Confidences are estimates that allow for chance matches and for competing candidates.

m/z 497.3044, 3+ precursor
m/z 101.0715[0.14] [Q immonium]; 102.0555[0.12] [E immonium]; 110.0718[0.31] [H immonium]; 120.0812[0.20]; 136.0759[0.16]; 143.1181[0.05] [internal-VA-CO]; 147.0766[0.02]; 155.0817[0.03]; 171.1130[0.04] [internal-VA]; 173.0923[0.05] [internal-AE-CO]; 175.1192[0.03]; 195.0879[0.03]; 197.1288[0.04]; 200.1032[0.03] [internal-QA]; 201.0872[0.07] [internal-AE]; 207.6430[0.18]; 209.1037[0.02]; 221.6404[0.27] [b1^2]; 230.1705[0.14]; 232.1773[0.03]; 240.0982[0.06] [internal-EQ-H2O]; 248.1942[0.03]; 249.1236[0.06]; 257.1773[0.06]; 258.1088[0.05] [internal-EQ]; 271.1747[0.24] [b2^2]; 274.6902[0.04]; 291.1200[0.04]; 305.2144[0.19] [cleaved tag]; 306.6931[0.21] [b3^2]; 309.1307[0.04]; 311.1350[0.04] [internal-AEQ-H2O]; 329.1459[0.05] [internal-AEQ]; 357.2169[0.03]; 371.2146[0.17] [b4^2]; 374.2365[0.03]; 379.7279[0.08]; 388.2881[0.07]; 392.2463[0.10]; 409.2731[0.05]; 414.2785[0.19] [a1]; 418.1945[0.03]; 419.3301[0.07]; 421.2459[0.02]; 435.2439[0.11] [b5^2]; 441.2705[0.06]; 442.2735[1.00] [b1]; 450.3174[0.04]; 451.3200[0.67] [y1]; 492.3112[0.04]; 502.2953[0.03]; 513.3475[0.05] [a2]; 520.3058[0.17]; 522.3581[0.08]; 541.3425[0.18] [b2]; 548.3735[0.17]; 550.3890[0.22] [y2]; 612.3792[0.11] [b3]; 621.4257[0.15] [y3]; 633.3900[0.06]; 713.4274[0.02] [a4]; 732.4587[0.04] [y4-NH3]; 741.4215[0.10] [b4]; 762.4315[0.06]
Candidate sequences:
- (+304.21)-HVAEQAVK(+304.21) (very strong)
Cleavages seen: 7 of 7
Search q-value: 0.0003
Order not shown by the fragments: none

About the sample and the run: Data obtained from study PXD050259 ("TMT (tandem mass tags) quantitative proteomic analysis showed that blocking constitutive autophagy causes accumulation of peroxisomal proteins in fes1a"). Taxon: Arabidopsis thaliana. Recorded for this sample: material: seedlings; medium: MS solid medium. The proteins were cleaved with trypsin. MS/MS on Q Exactive HF, fragmentation by HCD.